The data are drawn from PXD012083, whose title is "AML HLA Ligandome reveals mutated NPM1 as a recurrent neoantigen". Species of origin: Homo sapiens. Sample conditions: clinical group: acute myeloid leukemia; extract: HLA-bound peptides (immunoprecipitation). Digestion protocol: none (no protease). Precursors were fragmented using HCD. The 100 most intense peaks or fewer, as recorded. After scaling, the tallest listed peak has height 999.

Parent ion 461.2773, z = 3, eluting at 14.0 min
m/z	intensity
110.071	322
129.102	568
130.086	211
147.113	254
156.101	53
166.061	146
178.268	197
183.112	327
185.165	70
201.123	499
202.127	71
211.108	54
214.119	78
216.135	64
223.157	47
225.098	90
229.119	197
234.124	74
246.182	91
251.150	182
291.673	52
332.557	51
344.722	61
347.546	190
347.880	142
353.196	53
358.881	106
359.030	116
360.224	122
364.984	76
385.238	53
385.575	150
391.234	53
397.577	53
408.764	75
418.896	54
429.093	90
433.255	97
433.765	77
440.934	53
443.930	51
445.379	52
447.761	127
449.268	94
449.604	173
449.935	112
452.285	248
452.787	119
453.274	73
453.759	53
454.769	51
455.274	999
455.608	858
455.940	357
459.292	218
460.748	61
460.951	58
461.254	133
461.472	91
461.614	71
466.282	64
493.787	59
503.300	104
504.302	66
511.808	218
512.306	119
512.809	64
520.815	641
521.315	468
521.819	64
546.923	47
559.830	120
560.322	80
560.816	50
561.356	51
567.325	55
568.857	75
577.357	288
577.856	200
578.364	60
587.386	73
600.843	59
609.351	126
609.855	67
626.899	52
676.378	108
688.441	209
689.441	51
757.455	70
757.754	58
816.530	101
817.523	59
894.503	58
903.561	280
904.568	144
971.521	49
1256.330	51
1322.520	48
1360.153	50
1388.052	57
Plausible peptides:
1) EVIHSKTKVNVK	99%
Mods: none | Calculated mass: 1380.8089 Da | Error: +0.8 ppm | Matched intensity: 67% | Bonds covered: 10 of 11 | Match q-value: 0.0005 | Protein's organism: Homo sapiens | Precursor neutral mass: 1380.810 Da | Residues whose order the peaks leave open: E1-V2
Peak assignments: 110.07 -> Imm-H, 129.10 -> y1-H2O+, 130.09 -> y1-NH3+, 147.11 -> y1+, 201.12 -> a2+, 202.13 -> a2+ iso1, 211.11 -> b2-H2O+, 214.12 -> int(VN), 216.14 -> int(SK), 223.16 -> int(IH-CO), 225.10 -> int(HS), 229.12 -> b2+, 246.18 -> y2+, 251.15 -> int(IH), 344.72 -> y6++, 347.55 -> y9+++, 347.88 -> y9+++ iso1, 353.20 -> int(HSK), 360.22 -> y3+, 385.24 -> y10+++, 452.29 -> y8++, 452.79 -> y8++ iso1, 453.76 -> b8-NH3++, 455.27 -> prec-H2O+++, 455.61 -> prec-H2O+++ iso1, 455.94 -> prec-H2O+++ iso2, 459.29 -> y4+, 511.81 -> b9++, 512.31 -> b9++ iso1, 512.81 -> b9++ iso2, 520.82 -> y9++, 521.32 -> y9++ iso1, 521.82 -> y9++ iso2, 577.36 -> y10++, 577.86 -> y10++ iso1, 587.39 -> y5+, 609.35 -> b11-H2O++, 609.86 -> b11-H2O++ iso1, 676.38 -> b6-H2O+, 688.44 -> y6+, 689.44 -> y6+ iso1, 816.53 -> y7+, 903.56 -> y8+, 904.57 -> y8+ iso1